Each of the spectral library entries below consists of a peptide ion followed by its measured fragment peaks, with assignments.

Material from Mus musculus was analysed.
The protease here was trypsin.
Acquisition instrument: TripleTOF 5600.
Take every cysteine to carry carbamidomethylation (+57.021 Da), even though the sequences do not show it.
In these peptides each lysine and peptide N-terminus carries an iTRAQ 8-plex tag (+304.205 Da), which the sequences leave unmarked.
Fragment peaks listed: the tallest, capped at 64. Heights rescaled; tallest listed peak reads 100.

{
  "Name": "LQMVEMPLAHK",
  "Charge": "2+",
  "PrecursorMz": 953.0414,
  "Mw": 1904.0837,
  "masses": [1905.089, 869.540, 418.308, 418.286, 546.356, 588.375, 677.383, 451.313, 776.456, 201.181, 1036.528, 141.094, 147.108, 588.356, 221.195, 305.204, 1487.762, 905.535, 1000.585, 659.400, 905.480, 905.498, 203.183, 842.447, 869.567, 1129.621, 1471.775, 205.187, 451.328, 735.392, 1684.866, 219.193, 1360.772, 1036.554, 160.084, 110.074, 546.331, 1317.716, 1470.800, 843.948, 1228.653, 143.109, 223.199, 1681.884, 1705.951, 437.245, 149.117, 748.455, 1487.849, 649.357, 1407.737, 141.103, 159.098, 977.541, 1359.735, 1038.513, 1111.604, 1151.580, 434.245, 145.116, 160.095, 163.115, 209.101, 548.358],
  "heights": [100, 17, 15, 15, 14, 14, 13, 12, 12, 11, 11, 10, 10, 9, 9, 9, 9, 8, 8, 8, 8, 7, 7, 7, 7, 7, 7, 6, 6, 6, 6, 6, 6, 6, 6, 6, 6, 5, 5, 5, 5, 5, 5, 5, 4, 4, 4, 4, 4, 4, 4, 4, 4, 4, 4, 3, 3, 3, 3, 3, 3, 3, 3, 3],
  "ion": ["", "y5", "", "b1", "b2", "y2", "b3", "y1", "b4", "", "", "", "", "", "", "", "y10", "", "y6", "y3", "", "b5", "", "", "", "y7", "", "", "", "y10-H2O^2", "", "", "", "b6", "", "immonium H", "", "b9", "", "", "b8-H2O", "", "", "", "", "", "", "", "", "", "", "", "", "", "y9", "", "y7-H2O", "", "", "", "", "", "", ""]
}
Match probability: 99%

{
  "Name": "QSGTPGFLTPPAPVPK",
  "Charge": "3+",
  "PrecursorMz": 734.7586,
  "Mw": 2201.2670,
  "masses": [548.365, 1009.625, 433.270, 678.362, 979.502, 744.488, 832.444, 160.088, 201.181, 451.316, 219.191, 1175.611, 266.149, 577.318, 1009.636, 650.369, 195.113, 1193.630, 141.097, 169.097, 143.103, 169.134, 363.202, 197.131, 912.574, 305.212, 660.359, 163.105, 951.525, 1092.594, 203.183, 523.316, 274.153, 520.304, 155.083, 1092.562, 145.099, 462.266, 201.104, 548.370, 1149.643, 636.391, 549.355, 145.107, 634.363, 1009.615, 139.089, 660.383, 647.437, 126.055, 147.111, 159.105, 498.264, 559.299, 815.514, 158.081, 162.094, 167.118, 1165.627, 418.289, 492.305, 678.405, 199.105, 205.190],
  "heights": [100, 48, 38, 36, 30, 28, 26, 26, 25, 23, 20, 18, 18, 18, 17, 17, 16, 16, 15, 15, 14, 14, 14, 13, 13, 12, 12, 12, 12, 11, 11, 11, 10, 10, 10, 10, 10, 9, 9, 9, 9, 9, 8, 8, 8, 7, 7, 7, 7, 7, 7, 7, 7, 7, 6, 6, 6, 6, 6, 6, 6, 6, 6, 6],
  "ion": ["", "", "b1", "b4", "b7", "y4", "b6", "", "", "y1", "", "", "internal PPA", "b3", "y7", "a4", "", "b9", "", "", "", "", "internal PPAP", "", "y6", "whole tag", "b4-H2O", "", "", "b8", "", "", "", "b2", "", "", "", "internal PPAPV", "", "y2", "", "", "", "", "", "", "", "", "y3", "", "", "", "", "", "y5", "", "", "", "", "", "a2", "", "", ""]
}
Match probability: 99%

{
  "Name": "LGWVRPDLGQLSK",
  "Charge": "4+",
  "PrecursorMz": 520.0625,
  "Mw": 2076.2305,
  "masses": [605.389, 451.315, 201.180, 538.350, 110.070, 219.190, 1128.639, 648.339, 145.104, 171.056, 1426.810, 203.180, 143.099, 418.290, 508.334, 322.237, 305.213, 328.188, 658.389, 440.279, 651.436, 147.107, 160.088, 141.097, 1298.750, 1094.609, 564.400, 475.317, 1241.732, 221.193, 711.358, 724.447, 994.550, 538.329, 537.310, 136.074, 305.201, 606.382, 1182.713, 795.376, 825.444, 159.089, 304.227, 1398.833, 578.330, 605.384, 633.399, 648.372, 251.146, 564.848, 492.279, 505.321, 742.441, 161.106, 101.066, 195.078, 290.151, 795.419, 984.530, 187.102, 205.189, 185.166, 323.217, 535.321],
  "heights": [100, 80, 71, 62, 61, 56, 51, 50, 38, 38, 37, 36, 34, 32, 28, 26, 25, 23, 21, 18, 18, 18, 18, 17, 17, 17, 17, 17, 16, 15, 15, 15, 14, 14, 14, 14, 14, 13, 13, 13, 13, 12, 12, 12, 12, 11, 11, 11, 11, 11, 11, 10, 10, 10, 10, 10, 10, 10, 10, 9, 9, 9, 9, 9],
  "ion": ["", "y1", "", "y2", "", "", "b7", "", "", "", "b10", "", "", "b1", "", "", "whole tag", "", "", "", "y3", "", "", "", "b9", "", "", "b2", "b8", "", "", "", "", "", "", "", "", "", "", "", "", "immonium W", "", "y10-H2O", "", "", "a3", "", "", "", "", "", "b4-H2O", "", "", "", "", "", "", "", "", "", "", ""]
}
Match probability: 99%

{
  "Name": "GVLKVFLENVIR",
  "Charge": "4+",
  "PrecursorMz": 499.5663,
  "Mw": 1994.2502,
  "masses": [461.297, 254.227, 1006.673, 743.439, 362.228, 890.513, 630.356, 501.313, 433.301, 175.118, 574.382, 1105.746, 305.206, 201.176, 143.100, 591.402, 702.482, 989.572, 145.098, 233.163, 219.188, 978.688, 388.278, 503.341, 484.289, 271.175, 244.092, 228.230, 288.200, 357.174, 1252.811, 343.162, 163.108, 243.134, 387.268, 261.158, 201.187, 612.348, 891.541, 158.090, 141.092, 460.288, 203.182, 219.148, 1077.765, 186.122, 215.137, 214.117, 361.223, 546.383, 1421.864, 428.251, 456.243, 147.108, 160.084, 200.137, 226.084, 247.144, 613.325, 103.052, 143.111, 149.115, 153.104, 199.130],
  "heights": [100, 87, 68, 65, 62, 58, 55, 35, 33, 23, 23, 22, 19, 17, 16, 16, 15, 15, 14, 13, 12, 11, 11, 10, 10, 10, 10, 9, 9, 8, 8, 7, 7, 7, 6, 6, 6, 6, 6, 6, 5, 5, 5, 5, 5, 5, 5, 5, 5, 5, 5, 4, 4, 4, 4, 4, 4, 4, 4, 4, 4, 4, 4, 4],
  "ion": ["b2", "", "b4", "y6", "b1", "y7", "y5", "y4", "a2", "y1", "b3", "b5", "", "", "", "", "", "y8", "", "internal FL-CO", "", "a4", "", "", "y4-NH3", "y2-NH3", "internal EN", "", "y2", "internal LEN", "b6", "", "", "internal LE", "y3", "internal FL", "", "y5-H2O", "", "y1-NH3", "", "", "", "internal VF-CO", "", "internal NV-CO", "internal LE-CO", "internal NV", "", "a3", "y9", "", "internal LENV", "", "", "", "", "internal VF", "y5-NH3", "", "", "", "", ""]
}
Match probability: 99%